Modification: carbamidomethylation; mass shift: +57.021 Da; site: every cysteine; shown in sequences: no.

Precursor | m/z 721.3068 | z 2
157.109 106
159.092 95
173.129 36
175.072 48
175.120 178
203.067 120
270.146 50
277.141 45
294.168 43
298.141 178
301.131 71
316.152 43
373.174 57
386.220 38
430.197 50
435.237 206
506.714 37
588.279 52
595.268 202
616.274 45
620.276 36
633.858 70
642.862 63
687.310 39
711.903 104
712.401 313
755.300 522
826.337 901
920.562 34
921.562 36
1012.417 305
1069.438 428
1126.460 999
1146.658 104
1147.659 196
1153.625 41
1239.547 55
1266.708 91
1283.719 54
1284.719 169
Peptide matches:
  DSLGGWACCPYR (99%)
PTMs: only the fixed ones | Calculated monoisotopic mass: 1440.5915 Da | Bond coverage: 9 of 11 | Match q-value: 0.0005
Peak assignments:
157.109 106 y1-H2O
159.092 95 imm. W
173.129 36 ?
175.072 48 a2
175.120 178 y1
203.067 120 b2
270.146 50 ?
277.141 45 ?
294.168 43 ?
298.141 178 b3-H2O
301.131 71 internal GGW
316.152 43 b3
373.174 57 b4
386.220 38 ?
430.197 50 b5
435.237 206 y3
506.714 37 y7++
588.279 52 a6
595.268 202 y4
616.274 45 b6
620.276 36 y10++
633.858 70 ?
642.862 63 ?
687.310 39 b7
711.903 104 ?
712.401 313 ?
755.300 522 y5
826.337 901 y6
920.562 34 ?
921.562 36 ?
1012.417 305 y7
1069.438 428 y8
1126.460 999 y9
1146.658 104 ?
1147.659 196 ?
1153.625 41 ?
1239.547 55 y10
1266.708 91 ?
1283.719 54 ?
1284.719 169 ?

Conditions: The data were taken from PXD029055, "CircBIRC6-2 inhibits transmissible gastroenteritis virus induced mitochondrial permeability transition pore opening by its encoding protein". The specimen is from Sus scrofa domesticus. The proteins underwent trypsin digestion. Fragmentation by HCD; spectra measured on Orbitrap Fusion Lumos.